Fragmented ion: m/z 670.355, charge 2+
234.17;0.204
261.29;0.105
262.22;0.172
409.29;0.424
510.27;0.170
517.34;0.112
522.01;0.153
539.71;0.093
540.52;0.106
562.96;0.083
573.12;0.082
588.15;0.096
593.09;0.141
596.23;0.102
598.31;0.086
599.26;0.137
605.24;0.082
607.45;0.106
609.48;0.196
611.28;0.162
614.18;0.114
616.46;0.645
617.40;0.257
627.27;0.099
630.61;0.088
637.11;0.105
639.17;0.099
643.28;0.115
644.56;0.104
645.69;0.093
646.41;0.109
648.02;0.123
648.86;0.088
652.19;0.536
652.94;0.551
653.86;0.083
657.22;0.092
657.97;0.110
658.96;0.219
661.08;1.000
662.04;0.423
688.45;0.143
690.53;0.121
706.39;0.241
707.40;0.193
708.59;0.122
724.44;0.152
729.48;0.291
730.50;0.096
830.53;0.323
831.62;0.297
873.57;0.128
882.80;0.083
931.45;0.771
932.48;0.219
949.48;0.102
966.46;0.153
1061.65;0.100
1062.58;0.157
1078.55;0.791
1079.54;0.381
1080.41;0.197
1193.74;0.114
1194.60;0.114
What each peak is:
- a2, 234.17
- y2, 261.29
- b2, 262.22
- b3, 409.29
- b4, 510.27
- b5, 611.28
- y5, 616.46
- y5 isotope, 617.40
- parent-H2O++, 661.08
- b6-H2O, 706.39
- b6, 724.44
- y6, 729.48
- y6 isotope, 730.50
- y7, 830.53
- y8, 931.45
- y8 isotope, 932.48
- b8-NH3, 949.48
- b8, 966.46
- b9-H2O or y9-NH3, 1061.65
- b9-NH3, 1062.58
- y9, 1078.55
- b10, 1193.74
Plausible peptides:
1. NFFTTINQLNK (0.99)
Formula: C61H94N16O18
Theoretical neutral mass: 1338.6932 Da
Bond coverage: 8 of 10
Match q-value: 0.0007
Measured neutral mass: 1338.695 Da

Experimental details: The study's record names Bathymodiolus thermophilus and Bathymodiolus azoricus. Sample details: material: gill tissue. Digested with trypsin. Fragments were measured at unit resolution, so match them within 0.5 m/z.